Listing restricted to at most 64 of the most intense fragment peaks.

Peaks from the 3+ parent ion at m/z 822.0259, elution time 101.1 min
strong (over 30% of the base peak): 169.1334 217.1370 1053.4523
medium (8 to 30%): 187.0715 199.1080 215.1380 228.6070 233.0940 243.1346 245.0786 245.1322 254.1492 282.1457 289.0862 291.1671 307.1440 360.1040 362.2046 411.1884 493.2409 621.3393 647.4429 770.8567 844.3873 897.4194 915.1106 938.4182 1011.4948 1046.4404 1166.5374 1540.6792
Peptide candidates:
* LMESDNSFGP(ox)GFLDSDDKMASGK: probable, 85%
Mods: oxidation on P10; Formula: C103H158N26O40S2; Calculated mass: 2463.0570 Da; Intensity explained: 43%; From protein: Transthyretin-like protein 2 (ttr-2, P34500); Location: 47-69; Order taken from the database: L1-M2, E3-S7, G9-F12, S15-D17, S21-K23
Ion assignments: 291.1671 y3; 362.2046 y4; 493.2409 y5; 621.3393 y6; 938.4182 y9; 1053.4523 y10; 1166.5374 y11; 770.8567 y15++; 844.3873 y16++; 245.1322 b2; 217.1370 a2

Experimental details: organism=Caenorhabditis elegans. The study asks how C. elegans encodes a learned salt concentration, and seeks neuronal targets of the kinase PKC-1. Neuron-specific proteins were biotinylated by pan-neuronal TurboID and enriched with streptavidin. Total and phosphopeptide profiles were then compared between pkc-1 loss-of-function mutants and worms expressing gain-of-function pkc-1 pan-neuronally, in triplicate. Sample conditions: material: whole animals, neuronal proteins labelled by TurboID; genotype: pan-neuronal pkc-1(A160E) gain of function; pan-neuronal TurboID; time: young adult; extract: streptavidin-enriched proteins, total peptides. The protease here was trypsin. Instrument used: Q Exactive HF. Fragmentation used: HCD.